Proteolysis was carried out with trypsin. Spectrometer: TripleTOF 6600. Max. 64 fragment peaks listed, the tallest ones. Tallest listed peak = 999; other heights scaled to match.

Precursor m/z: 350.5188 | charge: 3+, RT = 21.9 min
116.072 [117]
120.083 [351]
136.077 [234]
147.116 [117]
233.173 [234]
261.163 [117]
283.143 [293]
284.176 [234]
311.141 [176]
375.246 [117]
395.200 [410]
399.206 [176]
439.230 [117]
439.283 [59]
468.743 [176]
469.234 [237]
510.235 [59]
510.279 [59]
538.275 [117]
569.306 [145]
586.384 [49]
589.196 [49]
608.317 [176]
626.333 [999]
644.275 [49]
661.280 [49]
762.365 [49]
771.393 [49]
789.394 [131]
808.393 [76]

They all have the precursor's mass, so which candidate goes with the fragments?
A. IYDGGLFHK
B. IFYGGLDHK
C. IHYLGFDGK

IFYGGLDHK, labeled B. Matches (b and y ions) = 1 for A, 8 for B and 0 for C.

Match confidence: 99%
Identified fragments: 147.12 is y1 +K | 284.18 is y2 +H | 399.21 is y3 +D | 569.31 is y5 +GL | 626.33 is y6 +G | 789.39 is y7 +Y | 395.20 is y7++ | 468.74 is y8++ +F | 261.16 is b2 +IF | 538.28 is b5 +YGG | 608.32 is y6-H2O | 771.39 is y7-H2O | 510.28 is a5 | 311.14 is int. FY | 120.08 is immonium F | 136.08 is immonium Y